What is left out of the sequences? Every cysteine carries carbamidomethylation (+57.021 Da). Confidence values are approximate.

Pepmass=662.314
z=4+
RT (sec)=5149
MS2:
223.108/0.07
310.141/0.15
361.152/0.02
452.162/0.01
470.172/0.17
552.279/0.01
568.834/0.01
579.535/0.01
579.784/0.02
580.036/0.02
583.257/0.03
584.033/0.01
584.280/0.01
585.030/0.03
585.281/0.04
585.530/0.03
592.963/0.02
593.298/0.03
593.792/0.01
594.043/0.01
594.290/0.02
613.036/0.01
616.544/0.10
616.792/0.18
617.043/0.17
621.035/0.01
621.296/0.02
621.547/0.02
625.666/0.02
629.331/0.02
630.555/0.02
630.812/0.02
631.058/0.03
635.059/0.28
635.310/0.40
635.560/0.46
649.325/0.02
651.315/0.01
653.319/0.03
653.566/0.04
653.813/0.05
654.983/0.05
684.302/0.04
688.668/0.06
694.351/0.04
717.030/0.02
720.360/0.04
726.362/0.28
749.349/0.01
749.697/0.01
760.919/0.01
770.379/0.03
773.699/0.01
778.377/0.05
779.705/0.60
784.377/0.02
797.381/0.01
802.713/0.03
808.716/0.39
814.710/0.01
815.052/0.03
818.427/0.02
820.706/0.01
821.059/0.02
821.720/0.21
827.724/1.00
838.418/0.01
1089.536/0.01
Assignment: SVTLPTHHETPEYQRGETLCSGF
ID confidence: 90%
Modified residues: only the fixed ones; Chemical formula: C114H172N32O39S; Theoretical neutral mass: 2645.2180 Da; Explained intensity: 51%; Bonds covered: 8 of 22; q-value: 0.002; Protein match: Acyl-coenzyme A thioesterase 11 (Acot11, Q8VHQ9); Protein's organism: Mus musculus; Cleavage: one end was not made by the enzyme
Assigned peaks:
m/z 223.108: y2 +GF
m/z 310.141: y3 +S
m/z 470.172: y4 +C
m/z 583.257: y5 +L
m/z 684.302: y6 +T
m/z 552.279: b10²⁺
m/z 592.963: b15³⁺
m/z 654.983: b17³⁺ +GE
m/z 688.668: b18³⁺ +T
m/z 726.362: b19³⁺ +L
m/z 779.705: b20³⁺ +C
m/z 808.716: b21³⁺ +S
m/z 827.724: b22³⁺ +G
m/z 452.162: y4-H2O
m/z 593.298: b15³⁺ iso1

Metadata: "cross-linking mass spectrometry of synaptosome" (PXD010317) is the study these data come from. Source species: Mus musculus. The sample: run type: fraction series; strain: C57BL/6; material: cerebellum; extract: synaptosome fraction; treatment: DSSO cross-linking; fraction: SCX fraction 19. The sample was digested using trypsin. The measurements used LTQ Orbitrap Elite as the mass spectrometer and CID for fragmentation.